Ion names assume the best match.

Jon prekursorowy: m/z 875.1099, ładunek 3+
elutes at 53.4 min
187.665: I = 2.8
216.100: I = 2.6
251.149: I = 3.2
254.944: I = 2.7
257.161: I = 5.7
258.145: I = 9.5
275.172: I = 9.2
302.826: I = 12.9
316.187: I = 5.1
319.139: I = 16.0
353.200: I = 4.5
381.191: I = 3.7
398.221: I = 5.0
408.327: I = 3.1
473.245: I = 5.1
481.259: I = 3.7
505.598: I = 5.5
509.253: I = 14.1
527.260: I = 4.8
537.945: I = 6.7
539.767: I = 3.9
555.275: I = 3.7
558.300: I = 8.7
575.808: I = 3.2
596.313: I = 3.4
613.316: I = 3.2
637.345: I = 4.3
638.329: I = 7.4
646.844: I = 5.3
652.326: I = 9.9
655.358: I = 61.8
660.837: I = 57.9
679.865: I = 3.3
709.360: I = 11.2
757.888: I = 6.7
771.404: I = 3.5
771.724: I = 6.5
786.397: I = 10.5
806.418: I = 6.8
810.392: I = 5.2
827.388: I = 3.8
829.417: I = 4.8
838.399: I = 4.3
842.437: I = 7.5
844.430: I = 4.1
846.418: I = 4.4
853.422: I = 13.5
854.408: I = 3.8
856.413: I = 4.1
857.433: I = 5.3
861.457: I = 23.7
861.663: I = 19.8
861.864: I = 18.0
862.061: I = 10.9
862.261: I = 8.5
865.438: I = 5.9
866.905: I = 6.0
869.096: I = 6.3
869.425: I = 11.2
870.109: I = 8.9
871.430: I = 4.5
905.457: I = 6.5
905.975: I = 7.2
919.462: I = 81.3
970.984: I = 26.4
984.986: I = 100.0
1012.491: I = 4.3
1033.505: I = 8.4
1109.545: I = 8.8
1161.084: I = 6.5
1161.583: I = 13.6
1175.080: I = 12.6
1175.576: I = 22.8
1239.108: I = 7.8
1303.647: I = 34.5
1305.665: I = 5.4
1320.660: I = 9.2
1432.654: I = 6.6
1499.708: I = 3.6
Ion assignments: 275.172 y2, 558.300 y4, 655.358 y5, 786.397 y6, 1012.491 y8, 1109.545 y9, 555.275 y9^2, 1303.647 y11, 652.326 y11^2, 539.767 b10^2, 596.313 b11^2, 1320.660 b12, 660.837 b12^2, 709.360 b13^2, 757.888 b14^2, 806.418 b15^2, 919.462 b17^2, 984.986 b18^2, 1033.505 b19^2, 1175.080 b21^2, 1239.108 b22^2, 257.161 y2-18, 258.145 y2-17, 638.329 y5-17, 846.418 b16-17^2, 869.096 precursor-18^3, 869.425 precursor-17^3, 381.191 internal-PPW, 509.253 internal-PPWQ, 1175.576 b21^2 13C
Candidates, best first: {"VPDRGGRPNEIEPPPPEMPPWQK": "99%"}
Mods: none
Monoisotopic mass: 2622.3013 Da
Error: +2.5 ppm
Explained intensity: 61%
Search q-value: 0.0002
Measured neutral mass: 2622.308 Da

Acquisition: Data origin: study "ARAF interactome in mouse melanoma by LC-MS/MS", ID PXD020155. Source species: Mus musculus. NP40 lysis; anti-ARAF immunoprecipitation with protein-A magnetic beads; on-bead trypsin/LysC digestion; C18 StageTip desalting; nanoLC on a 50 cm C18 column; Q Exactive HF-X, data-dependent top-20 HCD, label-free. Recorded for this sample: strain: NRAS-mutated mouse melanoma cells; material: cultured melanoma cells; medium: HAM F-12 with 10% fetal bovine serum; extract: anti-ARAF immunoprecipitation, on-bead tryptic digest. Digestion protease: trypsin. Acquisition details: instrument Q Exactive HF-X, fragmentation HCD.